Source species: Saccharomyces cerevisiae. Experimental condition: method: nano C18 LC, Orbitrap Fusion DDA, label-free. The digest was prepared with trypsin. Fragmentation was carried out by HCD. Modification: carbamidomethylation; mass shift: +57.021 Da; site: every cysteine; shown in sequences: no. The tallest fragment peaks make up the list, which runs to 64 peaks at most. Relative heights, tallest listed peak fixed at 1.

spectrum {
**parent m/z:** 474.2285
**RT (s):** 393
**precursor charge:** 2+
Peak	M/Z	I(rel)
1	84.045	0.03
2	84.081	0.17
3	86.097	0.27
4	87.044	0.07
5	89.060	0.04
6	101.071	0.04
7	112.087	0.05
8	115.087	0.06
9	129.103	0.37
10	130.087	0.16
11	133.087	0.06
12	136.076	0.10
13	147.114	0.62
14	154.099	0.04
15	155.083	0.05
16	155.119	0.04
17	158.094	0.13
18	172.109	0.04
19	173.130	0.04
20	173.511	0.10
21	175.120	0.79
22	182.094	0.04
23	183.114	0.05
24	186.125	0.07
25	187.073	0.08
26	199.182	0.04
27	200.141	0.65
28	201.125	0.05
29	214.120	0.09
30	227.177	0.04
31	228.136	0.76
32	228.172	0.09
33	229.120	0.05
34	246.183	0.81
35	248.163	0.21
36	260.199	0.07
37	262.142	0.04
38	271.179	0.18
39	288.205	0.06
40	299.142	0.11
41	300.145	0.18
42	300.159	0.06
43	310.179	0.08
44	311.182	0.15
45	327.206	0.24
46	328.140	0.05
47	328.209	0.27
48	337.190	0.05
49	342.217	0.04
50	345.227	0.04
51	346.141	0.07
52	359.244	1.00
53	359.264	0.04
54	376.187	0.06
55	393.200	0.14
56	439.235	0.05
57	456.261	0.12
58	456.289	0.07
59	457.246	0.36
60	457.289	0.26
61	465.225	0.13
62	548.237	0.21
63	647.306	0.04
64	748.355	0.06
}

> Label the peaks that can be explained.
84.05 -> imm Q-NH3, 84.08 -> imm K-NH3, 101.07 -> a1, 129.10 -> y1-H2O, 130.09 -> y1-NH3, 147.11 -> y1, 172.11 -> a2, 182.09 -> b2-H2O, 262.14 -> y2, 376.19 -> y3, 439.24 -> b5-H2O, 457.25 -> b5, 465.23 -> p-H2O 2+, 548.24 -> y5, 647.31 -> y6, 748.36 -> y7

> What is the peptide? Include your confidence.
QATVGDNDK
P(correct): 99%

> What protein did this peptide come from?
Acyl-CoA-binding protein (ACB1, P31787), residues 34 to 42.